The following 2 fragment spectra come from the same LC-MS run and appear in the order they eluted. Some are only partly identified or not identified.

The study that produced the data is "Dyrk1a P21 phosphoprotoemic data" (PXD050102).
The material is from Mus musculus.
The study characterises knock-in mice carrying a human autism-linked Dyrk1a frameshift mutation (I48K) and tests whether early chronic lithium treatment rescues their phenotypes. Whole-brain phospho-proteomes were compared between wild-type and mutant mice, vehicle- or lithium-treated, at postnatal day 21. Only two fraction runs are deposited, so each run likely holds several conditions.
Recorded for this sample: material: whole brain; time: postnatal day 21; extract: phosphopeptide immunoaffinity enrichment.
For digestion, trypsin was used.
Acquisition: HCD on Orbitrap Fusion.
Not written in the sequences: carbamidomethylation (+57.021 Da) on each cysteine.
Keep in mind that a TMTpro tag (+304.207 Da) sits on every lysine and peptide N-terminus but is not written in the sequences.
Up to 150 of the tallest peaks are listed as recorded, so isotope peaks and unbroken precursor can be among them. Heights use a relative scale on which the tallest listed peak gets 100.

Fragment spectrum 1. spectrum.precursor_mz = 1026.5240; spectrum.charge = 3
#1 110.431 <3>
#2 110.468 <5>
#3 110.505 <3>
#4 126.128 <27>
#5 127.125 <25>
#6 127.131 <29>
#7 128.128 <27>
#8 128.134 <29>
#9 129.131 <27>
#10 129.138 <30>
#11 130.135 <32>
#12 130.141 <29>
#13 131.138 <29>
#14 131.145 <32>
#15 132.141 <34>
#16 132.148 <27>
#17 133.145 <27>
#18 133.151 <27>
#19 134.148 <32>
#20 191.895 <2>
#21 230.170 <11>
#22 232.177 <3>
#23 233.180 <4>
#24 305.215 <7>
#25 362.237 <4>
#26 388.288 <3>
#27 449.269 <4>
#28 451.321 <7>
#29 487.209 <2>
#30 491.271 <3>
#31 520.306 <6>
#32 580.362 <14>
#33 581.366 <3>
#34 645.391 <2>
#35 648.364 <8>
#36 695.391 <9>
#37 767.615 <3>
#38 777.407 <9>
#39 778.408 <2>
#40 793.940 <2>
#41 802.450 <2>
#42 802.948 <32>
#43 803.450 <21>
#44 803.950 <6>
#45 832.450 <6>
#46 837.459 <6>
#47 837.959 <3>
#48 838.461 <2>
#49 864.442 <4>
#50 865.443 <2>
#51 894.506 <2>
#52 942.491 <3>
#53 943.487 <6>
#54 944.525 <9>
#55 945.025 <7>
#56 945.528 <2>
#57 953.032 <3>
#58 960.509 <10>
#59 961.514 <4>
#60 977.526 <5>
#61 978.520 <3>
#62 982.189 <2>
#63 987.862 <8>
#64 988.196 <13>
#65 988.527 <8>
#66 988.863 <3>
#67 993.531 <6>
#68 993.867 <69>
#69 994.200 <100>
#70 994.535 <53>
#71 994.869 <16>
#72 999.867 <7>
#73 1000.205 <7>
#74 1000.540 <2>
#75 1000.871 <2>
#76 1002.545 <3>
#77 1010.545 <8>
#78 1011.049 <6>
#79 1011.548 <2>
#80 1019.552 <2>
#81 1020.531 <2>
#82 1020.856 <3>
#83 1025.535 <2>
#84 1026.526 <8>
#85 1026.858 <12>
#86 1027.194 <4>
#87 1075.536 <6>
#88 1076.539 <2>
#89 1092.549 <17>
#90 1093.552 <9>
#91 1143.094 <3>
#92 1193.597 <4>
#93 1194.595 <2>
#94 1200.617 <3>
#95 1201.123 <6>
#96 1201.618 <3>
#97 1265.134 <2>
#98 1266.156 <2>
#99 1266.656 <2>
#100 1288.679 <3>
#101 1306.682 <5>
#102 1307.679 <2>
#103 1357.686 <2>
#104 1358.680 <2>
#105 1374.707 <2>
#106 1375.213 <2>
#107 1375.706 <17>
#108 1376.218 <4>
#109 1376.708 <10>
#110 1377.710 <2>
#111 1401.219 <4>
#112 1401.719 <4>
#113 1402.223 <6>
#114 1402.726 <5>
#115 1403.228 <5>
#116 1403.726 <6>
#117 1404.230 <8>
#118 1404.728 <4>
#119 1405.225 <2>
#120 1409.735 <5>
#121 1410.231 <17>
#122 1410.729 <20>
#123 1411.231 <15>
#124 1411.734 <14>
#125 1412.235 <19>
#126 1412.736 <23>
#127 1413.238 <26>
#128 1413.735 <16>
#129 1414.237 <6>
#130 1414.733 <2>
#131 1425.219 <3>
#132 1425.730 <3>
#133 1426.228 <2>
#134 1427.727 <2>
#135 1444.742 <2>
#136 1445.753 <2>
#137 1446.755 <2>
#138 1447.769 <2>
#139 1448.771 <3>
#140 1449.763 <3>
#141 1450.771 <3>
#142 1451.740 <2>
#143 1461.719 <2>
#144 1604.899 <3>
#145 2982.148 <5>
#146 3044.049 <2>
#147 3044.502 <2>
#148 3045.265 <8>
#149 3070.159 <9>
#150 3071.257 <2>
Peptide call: GSAQESLDTIS[+79.9663]PKN[+0.9840]QHDEK, 90%
Error: -1.1 ppm
Bonds covered: 17 of 18
Peak annotations: y1 +K = 451.321, y2 +E = 580.362, y3 +D = 695.391, y4 +H = 832.450, y5 +Q = 960.509, y6 +N[+0.9840] = 1075.536, y8 +PK = 1604.899, y8++ = 802.948, y18++ = 1358.680, b1 +G = 362.237, b2 +S = 449.269, b3 +A = 520.306, b4 +Q = 648.364, b5 +E = 777.407, b6 +S = 864.442, b7 +L = 977.526, b8 +D = 1092.549, b9 +T = 1193.597, b10 +I = 1306.682, y5-H2O = 942.491, y5-NH3 = 943.487, y8-H2O++ = 793.940, y9-H3PO4++ = 837.459, y11-H3PO4++ = 944.525, y17-H3PO4++ = 1266.156, b10-H2O = 1288.679, b11-H3PO4 = 1375.706, b13-H3PO4++ = 953.032, b14-H3PO4++ = 1010.545, b17-H3PO4++ = 1200.617, b18-H3PO4++ = 1265.134, prec-H3PO4+++ = 993.867, prec-H2O+++ = 1020.531, prec+++ = 1026.526, internal-PKN[+0.9840] = 645.391, internal-PKN[+0.9840]QHD = 1025.535, intact tag = 305.215, reporter ion = 126.128, reporter ion = 127.125, reporter ion = 127.131, reporter ion = 128.128, reporter ion = 128.134, reporter ion = 129.131, reporter ion = 129.138, reporter ion = 130.135, reporter ion = 130.141, reporter ion = 131.138, reporter ion = 131.145, reporter ion = 132.141, reporter ion = 132.148, reporter ion = 133.145, reporter ion = 133.151, reporter ion = 134.148, y2 13C = 581.366, b5 13C = 778.408, y8++ 13C = 803.450, y8++ 13C2 = 803.950, y9-H3PO4++ 13C = 837.959, y9-H3PO4++ 13C2 = 838.461, b6 13C = 865.443, y11-H3PO4++ 13C = 945.025, y11-H3PO4++ 13C2 = 945.528, y5 13C = 961.514, prec-H3PO4+++ 13C = 994.200, prec-H3PO4+++ 13C2 = 994.535, prec-H3PO4+++ 13C3 = 994.869, b14-H3PO4++ 13C = 1011.049, b14-H3PO4++ 13C2 = 1011.548, prec+++ 13C = 1026.858, prec+++ 13C2 = 1027.194, y6 13C = 1076.539, b8 13C = 1093.552, b9 13C = 1194.595, b17-H3PO4++ 13C = 1201.123, b17-H3PO4++ 13C2 = 1201.618, y17-H3PO4++ 13C = 1266.656, b10 13C = 1307.679, b11-H3PO4 13C = 1376.708, b11-H3PO4 13C2 = 1377.710

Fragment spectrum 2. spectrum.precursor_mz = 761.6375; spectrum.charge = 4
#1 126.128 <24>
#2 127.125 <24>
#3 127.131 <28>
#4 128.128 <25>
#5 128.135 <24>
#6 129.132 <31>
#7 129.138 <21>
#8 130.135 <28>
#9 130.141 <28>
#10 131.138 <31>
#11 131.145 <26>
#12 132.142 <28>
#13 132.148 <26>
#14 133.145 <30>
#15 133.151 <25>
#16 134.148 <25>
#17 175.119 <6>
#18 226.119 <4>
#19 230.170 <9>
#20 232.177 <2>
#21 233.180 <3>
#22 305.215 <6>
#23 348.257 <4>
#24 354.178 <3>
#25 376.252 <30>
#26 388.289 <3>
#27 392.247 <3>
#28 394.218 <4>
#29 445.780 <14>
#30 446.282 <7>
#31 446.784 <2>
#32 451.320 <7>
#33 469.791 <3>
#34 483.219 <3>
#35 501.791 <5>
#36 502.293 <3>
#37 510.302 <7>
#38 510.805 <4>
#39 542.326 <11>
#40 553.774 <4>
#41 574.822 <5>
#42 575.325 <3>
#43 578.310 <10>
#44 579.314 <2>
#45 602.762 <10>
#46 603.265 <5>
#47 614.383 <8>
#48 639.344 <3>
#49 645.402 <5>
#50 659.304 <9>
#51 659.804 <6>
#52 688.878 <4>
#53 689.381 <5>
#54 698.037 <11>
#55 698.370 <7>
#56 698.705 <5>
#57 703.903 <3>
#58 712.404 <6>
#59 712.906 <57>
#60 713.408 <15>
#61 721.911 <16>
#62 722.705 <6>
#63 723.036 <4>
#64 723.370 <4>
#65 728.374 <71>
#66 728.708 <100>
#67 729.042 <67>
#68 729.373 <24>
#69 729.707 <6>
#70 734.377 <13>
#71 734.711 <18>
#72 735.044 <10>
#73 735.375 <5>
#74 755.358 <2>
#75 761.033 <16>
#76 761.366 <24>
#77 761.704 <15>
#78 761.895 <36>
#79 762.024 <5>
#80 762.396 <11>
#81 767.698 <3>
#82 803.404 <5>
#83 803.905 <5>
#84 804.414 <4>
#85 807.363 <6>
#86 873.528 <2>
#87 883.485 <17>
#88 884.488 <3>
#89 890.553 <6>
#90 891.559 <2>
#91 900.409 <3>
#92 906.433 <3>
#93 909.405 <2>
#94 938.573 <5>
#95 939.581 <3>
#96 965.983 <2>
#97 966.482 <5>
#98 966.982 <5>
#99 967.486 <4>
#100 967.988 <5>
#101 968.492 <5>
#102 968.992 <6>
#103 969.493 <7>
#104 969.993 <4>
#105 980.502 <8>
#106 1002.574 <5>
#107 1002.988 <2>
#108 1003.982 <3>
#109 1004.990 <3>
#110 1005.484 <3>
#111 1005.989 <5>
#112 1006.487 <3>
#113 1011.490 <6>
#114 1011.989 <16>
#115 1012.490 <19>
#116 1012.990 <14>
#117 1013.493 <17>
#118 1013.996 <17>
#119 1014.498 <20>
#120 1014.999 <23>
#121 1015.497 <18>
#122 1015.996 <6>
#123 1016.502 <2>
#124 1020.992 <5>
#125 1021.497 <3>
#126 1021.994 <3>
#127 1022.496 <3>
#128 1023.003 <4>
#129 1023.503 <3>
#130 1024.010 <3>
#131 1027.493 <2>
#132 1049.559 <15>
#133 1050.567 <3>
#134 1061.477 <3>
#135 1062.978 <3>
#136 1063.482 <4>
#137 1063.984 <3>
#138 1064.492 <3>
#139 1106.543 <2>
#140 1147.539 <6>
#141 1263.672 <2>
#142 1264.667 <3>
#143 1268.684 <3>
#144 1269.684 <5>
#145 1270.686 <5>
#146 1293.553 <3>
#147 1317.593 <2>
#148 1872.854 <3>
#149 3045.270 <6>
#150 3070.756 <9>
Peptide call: SRSESS[+79.9663]ADIPQQELQPLM[+15.9949]GHK with an M+1 precursor, 40%; alternatively SRSES[+79.9663]SADIPQQELQPLM[+15.9949]GHK with an M+1 precursor, 35%; alternatively SRS[+79.9663]ESSADIPQQELQPLM[+15.9949]GHK with an M+1 precursor, 15%
The peaks do not settle the modification site.
Peak annotations (best match): y1 +K = 451.320, y3 +GH = 645.402, y6 +PLM[+15.9949] = 1002.574, y6++ = 501.791, b1 +S = 392.247, b8++ = 602.762, b9 +I = 1317.593, b9++ = 659.304, b13++ = 900.409, b15++ +LQ = 1020.992, y6-CH4SO = 938.573, y6-CH4SO++ = 469.791, b8-H3PO4 = 1106.543, b8-H3PO4++ = 553.774, b15-H2O++ = 1011.989, intact tag = 305.215, reporter ion = 126.128, reporter ion = 127.125, reporter ion = 127.131, reporter ion = 128.128, reporter ion = 128.135, reporter ion = 129.132, reporter ion = 129.138, reporter ion = 130.135, reporter ion = 130.141, reporter ion = 131.138, reporter ion = 131.145, reporter ion = 132.142, reporter ion = 132.148, reporter ion = 133.145, reporter ion = 133.151, reporter ion = 134.148, y6++ 13C = 502.293, b8++ 13C = 603.265, b9++ 13C = 659.804, y6-CH4SO 13C = 939.581, b15-H2O++ 13C = 1012.490, b15-H2O++ 13C2 = 1012.990, b15-H2O++ 13C3 = 1013.493, b15++ 13C = 1021.497, b15++ 13C2 = 1021.994, b15++ 13C3 = 1022.496